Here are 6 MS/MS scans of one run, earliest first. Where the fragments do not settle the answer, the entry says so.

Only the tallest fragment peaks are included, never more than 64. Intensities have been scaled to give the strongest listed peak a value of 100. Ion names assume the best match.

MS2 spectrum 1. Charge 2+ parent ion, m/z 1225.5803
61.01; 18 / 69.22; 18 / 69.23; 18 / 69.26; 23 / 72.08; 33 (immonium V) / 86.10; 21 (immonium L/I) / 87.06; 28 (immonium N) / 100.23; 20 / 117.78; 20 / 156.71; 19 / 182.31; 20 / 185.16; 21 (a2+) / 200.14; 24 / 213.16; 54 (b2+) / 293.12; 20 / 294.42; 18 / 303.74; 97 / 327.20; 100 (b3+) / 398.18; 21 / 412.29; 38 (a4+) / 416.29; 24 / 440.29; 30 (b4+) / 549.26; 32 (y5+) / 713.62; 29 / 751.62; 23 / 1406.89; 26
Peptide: VLNIYGNSTGGSASDTTVYNNSSK selected as M+1, probability 0.60

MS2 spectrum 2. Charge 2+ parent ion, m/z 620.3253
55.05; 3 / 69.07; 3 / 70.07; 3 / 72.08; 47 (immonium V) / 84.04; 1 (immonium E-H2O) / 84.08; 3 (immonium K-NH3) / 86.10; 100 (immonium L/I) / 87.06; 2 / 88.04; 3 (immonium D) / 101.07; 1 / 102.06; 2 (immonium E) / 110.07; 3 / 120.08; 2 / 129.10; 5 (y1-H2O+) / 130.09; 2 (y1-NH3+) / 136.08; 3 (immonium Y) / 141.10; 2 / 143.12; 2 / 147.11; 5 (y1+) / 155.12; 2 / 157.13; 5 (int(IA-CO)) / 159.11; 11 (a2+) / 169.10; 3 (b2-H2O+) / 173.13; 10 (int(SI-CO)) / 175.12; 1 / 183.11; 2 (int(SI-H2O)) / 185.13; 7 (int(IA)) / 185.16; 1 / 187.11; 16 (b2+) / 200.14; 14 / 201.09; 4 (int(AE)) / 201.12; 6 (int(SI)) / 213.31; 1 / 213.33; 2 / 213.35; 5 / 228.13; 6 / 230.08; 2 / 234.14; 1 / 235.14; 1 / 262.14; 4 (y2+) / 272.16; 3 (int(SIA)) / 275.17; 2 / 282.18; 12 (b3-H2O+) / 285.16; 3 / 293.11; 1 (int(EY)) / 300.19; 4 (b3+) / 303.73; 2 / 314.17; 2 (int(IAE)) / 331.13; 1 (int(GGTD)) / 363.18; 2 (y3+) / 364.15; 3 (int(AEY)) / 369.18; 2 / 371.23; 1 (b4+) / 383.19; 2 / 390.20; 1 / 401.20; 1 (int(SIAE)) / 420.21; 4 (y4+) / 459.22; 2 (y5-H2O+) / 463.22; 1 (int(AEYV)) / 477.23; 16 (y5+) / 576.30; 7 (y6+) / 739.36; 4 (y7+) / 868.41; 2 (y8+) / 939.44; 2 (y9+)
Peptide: VSIAEYVGGTDK selected as M+1, probability 0.90

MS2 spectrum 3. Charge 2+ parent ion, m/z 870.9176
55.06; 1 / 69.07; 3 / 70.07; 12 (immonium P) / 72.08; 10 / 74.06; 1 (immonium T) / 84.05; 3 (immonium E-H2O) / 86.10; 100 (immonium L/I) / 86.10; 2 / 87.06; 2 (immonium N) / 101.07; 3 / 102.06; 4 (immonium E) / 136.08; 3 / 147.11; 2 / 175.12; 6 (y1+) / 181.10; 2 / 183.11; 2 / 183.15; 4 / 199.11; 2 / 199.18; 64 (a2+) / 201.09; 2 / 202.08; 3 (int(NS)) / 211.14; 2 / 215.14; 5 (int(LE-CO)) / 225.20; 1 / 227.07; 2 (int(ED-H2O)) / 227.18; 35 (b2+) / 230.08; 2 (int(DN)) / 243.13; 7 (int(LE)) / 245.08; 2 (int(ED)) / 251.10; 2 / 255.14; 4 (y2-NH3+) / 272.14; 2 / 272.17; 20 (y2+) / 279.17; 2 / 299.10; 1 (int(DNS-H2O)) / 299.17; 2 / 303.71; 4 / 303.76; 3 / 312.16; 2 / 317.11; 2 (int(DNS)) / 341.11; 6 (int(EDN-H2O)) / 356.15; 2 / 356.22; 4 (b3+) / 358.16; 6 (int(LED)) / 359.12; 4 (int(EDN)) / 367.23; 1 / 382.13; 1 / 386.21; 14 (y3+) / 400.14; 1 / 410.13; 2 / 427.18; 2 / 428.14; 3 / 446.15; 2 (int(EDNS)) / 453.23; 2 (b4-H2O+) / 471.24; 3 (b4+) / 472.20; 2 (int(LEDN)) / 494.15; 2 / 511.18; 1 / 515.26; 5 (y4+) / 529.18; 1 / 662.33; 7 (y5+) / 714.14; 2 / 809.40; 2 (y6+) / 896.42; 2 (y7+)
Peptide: ILEDNSTASFFENPR selected as M+1, probability 0.99

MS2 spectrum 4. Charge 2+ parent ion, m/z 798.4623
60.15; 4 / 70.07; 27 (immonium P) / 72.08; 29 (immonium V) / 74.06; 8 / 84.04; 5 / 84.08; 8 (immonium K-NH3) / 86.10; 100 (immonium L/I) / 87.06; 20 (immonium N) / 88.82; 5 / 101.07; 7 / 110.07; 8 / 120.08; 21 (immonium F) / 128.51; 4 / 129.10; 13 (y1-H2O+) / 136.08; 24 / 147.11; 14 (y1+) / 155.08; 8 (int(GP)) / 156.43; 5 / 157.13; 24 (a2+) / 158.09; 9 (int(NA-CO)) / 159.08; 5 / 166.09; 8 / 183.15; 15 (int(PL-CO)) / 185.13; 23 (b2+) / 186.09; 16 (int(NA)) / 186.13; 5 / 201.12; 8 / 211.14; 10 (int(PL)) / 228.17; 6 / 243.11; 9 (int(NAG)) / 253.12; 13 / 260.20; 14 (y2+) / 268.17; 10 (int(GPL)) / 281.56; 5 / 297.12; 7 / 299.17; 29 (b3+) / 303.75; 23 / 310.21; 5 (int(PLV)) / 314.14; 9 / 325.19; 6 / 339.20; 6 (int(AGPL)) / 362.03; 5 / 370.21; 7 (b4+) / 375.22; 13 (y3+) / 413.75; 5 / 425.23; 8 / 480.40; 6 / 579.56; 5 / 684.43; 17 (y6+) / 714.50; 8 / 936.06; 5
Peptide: ALNAGPLAGFPLVDLK, probability 0.90

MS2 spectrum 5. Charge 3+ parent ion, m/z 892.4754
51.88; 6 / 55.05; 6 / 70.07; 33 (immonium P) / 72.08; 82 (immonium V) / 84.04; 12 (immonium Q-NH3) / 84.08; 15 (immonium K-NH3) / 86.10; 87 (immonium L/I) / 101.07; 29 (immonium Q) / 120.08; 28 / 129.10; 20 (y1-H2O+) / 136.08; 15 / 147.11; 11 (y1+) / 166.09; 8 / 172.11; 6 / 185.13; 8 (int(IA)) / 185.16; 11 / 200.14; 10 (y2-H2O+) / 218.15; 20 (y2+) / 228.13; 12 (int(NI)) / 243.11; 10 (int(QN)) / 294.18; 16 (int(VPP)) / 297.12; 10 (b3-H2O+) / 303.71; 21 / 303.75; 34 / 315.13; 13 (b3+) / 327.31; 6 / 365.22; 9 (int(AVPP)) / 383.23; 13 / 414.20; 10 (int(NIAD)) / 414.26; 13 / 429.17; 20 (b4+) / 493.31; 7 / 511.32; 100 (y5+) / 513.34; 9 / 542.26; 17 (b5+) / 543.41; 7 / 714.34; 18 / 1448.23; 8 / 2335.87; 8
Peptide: DAQNIADDLGQDLVLVQANAVPPVAK selected as M+1, probability 0.90

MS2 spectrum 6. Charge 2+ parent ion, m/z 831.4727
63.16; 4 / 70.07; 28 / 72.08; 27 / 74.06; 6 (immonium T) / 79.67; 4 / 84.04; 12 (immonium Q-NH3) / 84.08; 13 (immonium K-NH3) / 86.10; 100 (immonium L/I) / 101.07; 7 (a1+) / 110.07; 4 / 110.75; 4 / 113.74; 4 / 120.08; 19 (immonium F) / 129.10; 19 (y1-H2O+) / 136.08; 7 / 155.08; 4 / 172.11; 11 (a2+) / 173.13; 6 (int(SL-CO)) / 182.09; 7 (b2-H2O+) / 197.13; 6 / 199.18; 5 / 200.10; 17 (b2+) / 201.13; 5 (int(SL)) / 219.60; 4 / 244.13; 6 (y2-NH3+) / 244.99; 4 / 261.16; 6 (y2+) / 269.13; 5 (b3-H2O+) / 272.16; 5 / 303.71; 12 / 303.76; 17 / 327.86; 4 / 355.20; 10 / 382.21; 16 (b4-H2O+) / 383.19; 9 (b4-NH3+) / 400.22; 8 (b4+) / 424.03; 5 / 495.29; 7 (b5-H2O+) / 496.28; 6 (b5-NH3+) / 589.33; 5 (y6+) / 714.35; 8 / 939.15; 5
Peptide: QASLIIDAIFGTGLNK selected as M+1, probability 0.85

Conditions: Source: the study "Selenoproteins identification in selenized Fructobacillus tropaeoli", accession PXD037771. Species: Fructobacillus tropaeoli. Experimental condition: strain: CRL 2034; material: cell-free extract; medium: MRSf; time: 24 h growth; extract: size-exclusion chromatography selenium peak fraction, trypsin digest. The digesting enzyme was trypsin. Instrument and fragmentation method: Q Exactive HF, HCD.